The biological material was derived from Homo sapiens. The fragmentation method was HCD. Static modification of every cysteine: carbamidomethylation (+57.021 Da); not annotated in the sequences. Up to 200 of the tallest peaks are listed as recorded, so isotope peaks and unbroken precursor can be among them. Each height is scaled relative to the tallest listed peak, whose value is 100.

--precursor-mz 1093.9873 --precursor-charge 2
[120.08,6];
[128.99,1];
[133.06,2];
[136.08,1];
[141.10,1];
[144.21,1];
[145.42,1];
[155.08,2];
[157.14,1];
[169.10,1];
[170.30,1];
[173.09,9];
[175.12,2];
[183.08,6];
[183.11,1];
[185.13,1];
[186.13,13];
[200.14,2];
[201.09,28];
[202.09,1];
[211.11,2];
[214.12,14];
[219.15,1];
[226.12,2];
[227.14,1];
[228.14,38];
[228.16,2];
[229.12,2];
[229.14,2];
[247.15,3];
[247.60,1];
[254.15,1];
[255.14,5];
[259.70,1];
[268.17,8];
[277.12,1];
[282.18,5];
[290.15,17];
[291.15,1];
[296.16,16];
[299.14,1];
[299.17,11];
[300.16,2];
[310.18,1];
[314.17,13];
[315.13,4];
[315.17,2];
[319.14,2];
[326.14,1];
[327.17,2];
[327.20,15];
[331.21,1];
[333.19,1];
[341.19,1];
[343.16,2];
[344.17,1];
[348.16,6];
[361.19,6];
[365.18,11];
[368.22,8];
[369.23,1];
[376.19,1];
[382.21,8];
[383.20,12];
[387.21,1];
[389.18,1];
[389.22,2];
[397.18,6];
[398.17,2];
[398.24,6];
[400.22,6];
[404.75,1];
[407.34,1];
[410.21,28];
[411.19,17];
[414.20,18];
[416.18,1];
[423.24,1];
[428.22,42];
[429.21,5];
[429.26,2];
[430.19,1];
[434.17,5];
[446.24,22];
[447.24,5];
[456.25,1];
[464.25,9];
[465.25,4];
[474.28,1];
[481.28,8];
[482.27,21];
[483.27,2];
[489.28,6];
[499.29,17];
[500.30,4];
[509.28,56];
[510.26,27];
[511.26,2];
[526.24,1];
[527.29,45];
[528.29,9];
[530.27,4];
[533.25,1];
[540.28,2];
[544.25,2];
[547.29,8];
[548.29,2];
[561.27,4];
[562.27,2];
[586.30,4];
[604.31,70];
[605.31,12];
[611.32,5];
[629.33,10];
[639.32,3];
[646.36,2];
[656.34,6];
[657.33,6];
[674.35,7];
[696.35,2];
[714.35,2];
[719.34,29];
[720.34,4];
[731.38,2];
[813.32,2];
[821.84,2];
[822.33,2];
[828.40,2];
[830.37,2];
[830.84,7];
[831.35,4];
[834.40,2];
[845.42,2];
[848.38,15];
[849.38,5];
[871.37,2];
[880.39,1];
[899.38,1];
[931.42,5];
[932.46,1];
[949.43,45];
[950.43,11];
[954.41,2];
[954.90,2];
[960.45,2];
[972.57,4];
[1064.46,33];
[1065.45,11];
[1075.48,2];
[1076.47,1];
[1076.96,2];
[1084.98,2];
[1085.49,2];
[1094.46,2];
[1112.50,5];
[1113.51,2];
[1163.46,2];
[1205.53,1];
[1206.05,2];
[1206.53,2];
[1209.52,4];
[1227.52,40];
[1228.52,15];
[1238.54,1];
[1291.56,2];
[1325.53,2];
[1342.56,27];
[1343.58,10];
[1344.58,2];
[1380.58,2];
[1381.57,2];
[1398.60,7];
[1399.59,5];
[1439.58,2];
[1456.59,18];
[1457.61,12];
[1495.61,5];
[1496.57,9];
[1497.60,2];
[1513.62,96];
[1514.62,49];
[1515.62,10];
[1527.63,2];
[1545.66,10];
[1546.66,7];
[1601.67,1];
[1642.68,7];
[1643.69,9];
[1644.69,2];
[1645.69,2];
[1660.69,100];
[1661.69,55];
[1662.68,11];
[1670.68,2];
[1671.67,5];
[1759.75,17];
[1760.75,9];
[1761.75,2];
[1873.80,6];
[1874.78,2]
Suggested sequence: EALNVFGNDYDTEDGTGVRD
Match confidence: 99%
Monoisotopic mass: 2185.9400 Da
Mass error: +9.2 ppm
Matched intensity: 78%
Protein's organism: Homo sapiens
Assigned peaks: 290.15 y2, 446.24 y4, 547.29 y5, 604.31 y6, 719.34 y7, 848.38 y8, 949.43 y9, 1064.46 y10, 1227.52 y11, 1342.56 y12, 1456.59 y13, 1513.62 y14, 1660.69 y15, 830.84 y15++, 1759.75 y16, 1873.80 y17, 201.09 b2, 314.17 b3, 428.22 b4, 527.29 b5, 674.35 b6, 731.38 b7, 845.42 b8, 960.45 b9, 1238.54 b11, 429.21 y4-NH3, 530.27 y5-NH3, 586.30 y6-H2O, 830.37 y8-H2O, 931.42 y9-H2O, 1209.52 y11-H2O, 1325.53 y12-NH3, 1439.58 y13-NH3, 1495.61 y14-H2O, 1642.68 y15-H2O, 821.84 y15-H2O++, 822.33 y15-NH3++, 871.37 y16-H2O++, 183.08 b2-H2O, 296.16 b3-H2O, 410.21 b4-H2O, 411.19 b4-NH3, 509.28 b5-H2O, 510.26 b5-NH3, 656.34 b6-H2O, 657.33 b6-NH3, 714.35 b7-NH3, 173.09 a2, 400.22 a4, 499.29 a5, 646.36 a6, 932.46 a9, 1084.98 parent-H2O++, 157.14 int(AL-CO), 185.13 int(AL), 186.13 int(NV-CO), 200.14 int(LN-CO), 214.12 int(NV), 219.15 int(VF-CO), 228.14 int(LN), 247.15 int(VF), 299.17 int(ALN), 319.14 int(FGN), 327.20 int(LNV), 361.19 int(NVF), 398.24 int(ALNV), 434.17 int(FGND), 474.28 int(LNVF), 120.08 immonium F, 136.08 immonium Y, 202.09 b2 M+1, 229.14 int(LN) M+1, 291.15 y2 M+1, 500.30 a5 M+1, 511.26 b5-NH3 M+1, 528.29 b5 M+1, 548.29 y5 M+1, 605.31 y6 M+1, 720.34 y7 M+1, 849.38 y8 M+1, 950.43 y9 M+1, 1065.45 y10 M+1, 1085.49 parent-H2O++ M+1, 1228.52 y11 M+1, 1514.62 y14 M+1, 1515.62 y14 M+2, 1643.69 y15-H2O M+1, 1644.69 y15-H2O M+2, 1645.69 y15-H2O M+3, 1661.69 y15 M+1, 1662.68 y15 M+2, 1760.75 y16 M+1, 1761.75 y16 M+2